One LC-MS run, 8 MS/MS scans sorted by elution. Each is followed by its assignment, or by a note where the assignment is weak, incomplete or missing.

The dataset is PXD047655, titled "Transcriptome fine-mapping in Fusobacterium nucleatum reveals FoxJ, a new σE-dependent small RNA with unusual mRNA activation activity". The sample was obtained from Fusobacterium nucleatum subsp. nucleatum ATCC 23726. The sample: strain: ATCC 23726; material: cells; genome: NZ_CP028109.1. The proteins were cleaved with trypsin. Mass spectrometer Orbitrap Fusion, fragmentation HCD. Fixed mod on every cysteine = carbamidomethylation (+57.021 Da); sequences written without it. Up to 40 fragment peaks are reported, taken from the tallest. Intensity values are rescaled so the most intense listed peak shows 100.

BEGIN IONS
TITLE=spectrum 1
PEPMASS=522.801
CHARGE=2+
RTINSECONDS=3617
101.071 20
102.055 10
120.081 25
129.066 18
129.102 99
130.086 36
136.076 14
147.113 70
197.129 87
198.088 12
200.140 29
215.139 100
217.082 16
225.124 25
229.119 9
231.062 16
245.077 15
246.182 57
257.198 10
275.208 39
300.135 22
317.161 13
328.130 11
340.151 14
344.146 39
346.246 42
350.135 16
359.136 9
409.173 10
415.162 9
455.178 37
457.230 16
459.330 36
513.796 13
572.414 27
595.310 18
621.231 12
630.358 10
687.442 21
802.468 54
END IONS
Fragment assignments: [(102.055, "a1+"), (129.102, "y1-H2O+"), (130.086, "y1-NH3+"), (147.113, "y1+"), (200.140, "int(AK)"), (215.139, "a2+"), (225.124, "b2-H2O+"), (229.119, "int(ID)"), (231.062, "int(DD)"), (257.198, "y2-H2O+"), (275.208, "y2+"), (340.151, "b3-H2O+"), (344.146, "int(IDD)"), (346.246, "y3+"), (455.178, "b4-H2O+"), (457.230, "int(IDDL)"), (459.330, "y4+"), (513.796, "precursor-H2O++"), (572.414, "y5+"), (687.442, "y6+"), (802.468, "y7+")]
Call: EIDDLLAKK
ID confidence: 0.99

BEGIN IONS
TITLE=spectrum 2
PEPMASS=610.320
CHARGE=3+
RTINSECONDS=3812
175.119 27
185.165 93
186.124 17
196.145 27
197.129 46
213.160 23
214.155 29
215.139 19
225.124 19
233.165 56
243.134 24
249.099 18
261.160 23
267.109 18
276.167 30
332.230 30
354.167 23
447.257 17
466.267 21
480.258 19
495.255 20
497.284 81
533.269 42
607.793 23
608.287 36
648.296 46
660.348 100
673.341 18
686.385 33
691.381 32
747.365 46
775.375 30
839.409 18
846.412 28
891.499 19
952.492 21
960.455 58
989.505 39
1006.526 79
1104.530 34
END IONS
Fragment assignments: [(175.119, "y1+"), (214.155, "a2+"), (225.124, "b2-NH3+"), (276.167, "y2+"), (354.167, "b3-NH3+"), (466.267, "b4-H2O+"), (495.255, "y9++"), (533.269, "y4+"), (607.793, "y11-H2O++"), (608.287, "y11-NH3++"), (648.296, "y5+"), (673.341, "y12++"), (747.365, "y6+"), (989.505, "y9+")]
Call: QIELIENGGKVDQETR
ID confidence: 0.90
Probably co-isolated: LFNADYPPQR (2+), giving b2+ 261.160, y4+ 497.284, y5+ 660.348, y6+ 775.375, y7+ 846.412, y8+ 960.455

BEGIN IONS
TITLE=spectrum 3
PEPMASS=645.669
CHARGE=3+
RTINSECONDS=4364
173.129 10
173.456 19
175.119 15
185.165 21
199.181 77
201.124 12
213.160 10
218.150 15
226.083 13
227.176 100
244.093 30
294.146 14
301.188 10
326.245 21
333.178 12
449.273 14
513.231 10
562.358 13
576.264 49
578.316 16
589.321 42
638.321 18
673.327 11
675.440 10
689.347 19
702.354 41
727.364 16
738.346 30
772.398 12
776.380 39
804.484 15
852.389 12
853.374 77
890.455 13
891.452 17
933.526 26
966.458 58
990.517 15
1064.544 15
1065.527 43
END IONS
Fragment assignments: [(201.124, "y2-NH3+"), (218.150, "y2+"), (333.178, "y3+"), (513.231, "b5-H2O+"), (576.264, "y6+"), (689.347, "y7+"), (727.364, "b7-H2O+"), (776.380, "y8+"), (990.517, "y10+")]
Call: ETKGDITVTTLSLGGEDAK
ID confidence: 0.90
Probably co-isolated: ENIEEIISSKK (2+), giving b2+ 244.093, y4+ 449.273, y5+ 562.358, y6+ 675.440, y7+ 804.484, y8+ 933.526

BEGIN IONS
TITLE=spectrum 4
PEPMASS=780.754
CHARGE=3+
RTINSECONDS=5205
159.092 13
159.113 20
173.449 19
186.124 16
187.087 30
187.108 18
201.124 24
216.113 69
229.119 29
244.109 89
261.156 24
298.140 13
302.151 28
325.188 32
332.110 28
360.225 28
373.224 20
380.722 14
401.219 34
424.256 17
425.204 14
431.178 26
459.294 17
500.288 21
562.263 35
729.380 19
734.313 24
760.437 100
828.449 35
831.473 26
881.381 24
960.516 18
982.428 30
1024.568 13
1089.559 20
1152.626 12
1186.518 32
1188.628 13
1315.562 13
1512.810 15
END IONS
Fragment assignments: [(159.113, "a2+"), (186.124, "int(GK)"), (187.108, "b2+"), (201.124, "int(DI-CO)"), (229.119, "int(DI)"), (261.156, "y2+"), (298.140, "b3-H2O+"), (302.151, "int(PGF)"), (325.188, "int(PVQ)"), (332.110, "int(SED)"), (360.225, "y3+"), (380.722, "y7++"), (401.219, "int(PGFV)"), (424.256, "int(VPVQ)"), (431.178, "b4+"), (459.294, "y4+"), (500.288, "int(PGFVV)"), (729.380, "b7+"), (760.437, "y7+"), (828.449, "b8+"), (831.473, "y8+"), (960.516, "y9+"), (1024.568, "b10+"), (1089.559, "y10+"), (1152.626, "b11+"), (1188.628, "y11+"), (1512.810, "y14+")]
Call: VSEDIGKVPVQVEEAPGFVVNK
ID confidence: 0.99
Probably co-isolated: GWEGFTFGDHYDK (2+), giving b2+ 244.109, y3+ 425.204, y4+ 562.263, y6+ 734.313, y7+ 881.381, y8+ 982.428, y10+ 1186.518, y11+ 1315.562

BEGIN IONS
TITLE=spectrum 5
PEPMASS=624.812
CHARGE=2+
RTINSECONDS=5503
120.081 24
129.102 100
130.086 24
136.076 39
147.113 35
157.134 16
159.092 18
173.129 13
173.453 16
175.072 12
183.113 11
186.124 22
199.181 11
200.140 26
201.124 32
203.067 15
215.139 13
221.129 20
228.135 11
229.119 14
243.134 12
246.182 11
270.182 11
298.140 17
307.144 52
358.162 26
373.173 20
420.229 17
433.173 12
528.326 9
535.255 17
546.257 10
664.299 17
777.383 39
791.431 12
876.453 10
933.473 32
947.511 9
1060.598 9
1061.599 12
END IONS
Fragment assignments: [(129.102, "y1-H2O+"), (130.086, "y1-NH3+"), (147.113, "y1+"), (175.072, "a2+"), (203.067, "b2+"), (270.182, "int(LGV)"), (298.140, "b3-H2O+"), (307.144, "y2+"), (358.162, "int(LED)"), (373.173, "b4+"), (420.229, "y3+"), (535.255, "y4+"), (664.299, "y5+"), (777.383, "y6+"), (876.453, "y7+"), (933.473, "y8+")]
Call: DSLGVLEDICK
ID confidence: 0.99

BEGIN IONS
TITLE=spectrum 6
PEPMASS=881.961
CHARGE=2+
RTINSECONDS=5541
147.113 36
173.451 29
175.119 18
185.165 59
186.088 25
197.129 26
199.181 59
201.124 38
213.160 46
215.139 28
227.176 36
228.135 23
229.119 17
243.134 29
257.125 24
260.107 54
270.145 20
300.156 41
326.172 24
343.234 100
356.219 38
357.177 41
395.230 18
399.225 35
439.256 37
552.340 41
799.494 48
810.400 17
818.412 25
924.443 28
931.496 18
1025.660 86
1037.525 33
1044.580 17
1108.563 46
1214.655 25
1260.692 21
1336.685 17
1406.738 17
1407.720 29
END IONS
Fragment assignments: [(147.113, "y1+"), (270.145, "b3-H2O+"), (357.177, "b4-H2O+")]
Call: SSISIITTHFDSVVEK
ID confidence: 0.60
Could also be: ANAVAQYLIAQGVSSNR via the M+1 peak (confidence 0.15); something unlisted (confidence 0.25)
More than one sequence is compatible with the scan.

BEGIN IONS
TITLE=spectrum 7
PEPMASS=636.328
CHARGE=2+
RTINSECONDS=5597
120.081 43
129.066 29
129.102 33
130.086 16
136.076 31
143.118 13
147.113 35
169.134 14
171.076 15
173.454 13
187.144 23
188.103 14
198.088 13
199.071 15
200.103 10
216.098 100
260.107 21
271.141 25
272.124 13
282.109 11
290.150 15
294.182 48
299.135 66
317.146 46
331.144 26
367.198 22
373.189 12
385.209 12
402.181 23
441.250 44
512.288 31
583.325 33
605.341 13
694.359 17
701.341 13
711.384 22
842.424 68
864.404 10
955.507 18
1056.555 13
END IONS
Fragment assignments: [(120.081, "immonium F"), (129.102, "y1-H2O+"), (130.086, "y1-NH3+"), (147.113, "y1+"), (188.103, "a2+"), (198.088, "b2-H2O+"), (199.071, "b2-NH3+"), (200.103, "int(QA)"), (216.098, "b2+"), (260.107, "int(MQ)"), (271.141, "int(QAA)"), (290.150, "int(AAF)"), (294.182, "y2+"), (299.135, "b3-H2O+"), (317.146, "b3+"), (331.144, "int(MQA)"), (373.189, "int(IMQ)"), (402.181, "int(MQAA)"), (441.250, "y3+"), (512.288, "y4+"), (583.325, "y5+"), (694.359, "y6-NH3+"), (711.384, "y6+"), (842.424, "y7+"), (955.507, "y8+"), (1056.555, "y9+")]
Call: TNTIMQAAFFK
ID confidence: 0.99

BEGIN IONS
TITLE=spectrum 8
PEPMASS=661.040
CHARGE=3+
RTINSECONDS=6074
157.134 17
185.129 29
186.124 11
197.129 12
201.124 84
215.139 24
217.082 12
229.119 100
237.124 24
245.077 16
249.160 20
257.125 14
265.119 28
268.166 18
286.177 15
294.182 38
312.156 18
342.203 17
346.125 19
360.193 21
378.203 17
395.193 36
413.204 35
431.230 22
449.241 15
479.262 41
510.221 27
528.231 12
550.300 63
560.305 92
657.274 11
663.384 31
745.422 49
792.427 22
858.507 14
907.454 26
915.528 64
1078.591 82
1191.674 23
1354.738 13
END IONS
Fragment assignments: [(157.134, "int(IA-CO)"), (185.129, "int(IA)"), (186.124, "int(GK)"), (197.129, "int(LT-H2O)"), (201.124, "a2+"), (215.139, "int(LT)"), (229.119, "b2+"), (237.124, "int(TY-CO)"), (265.119, "int(TY)"), (268.166, "int(ALT-H2O)"), (286.177, "int(ALT)"), (342.203, "b3+"), (360.193, "int(LTY-H2O)"), (378.203, "int(LTY)"), (449.241, "int(ALTY)"), (560.305, "y5+"), (745.422, "y7+"), (858.507, "y8+"), (915.528, "y9+"), (1078.591, "y10+"), (1191.674, "y11+"), (1354.738, "y12+")]
Call: VEIALTYIYGIGKPTSQK
ID confidence: 0.99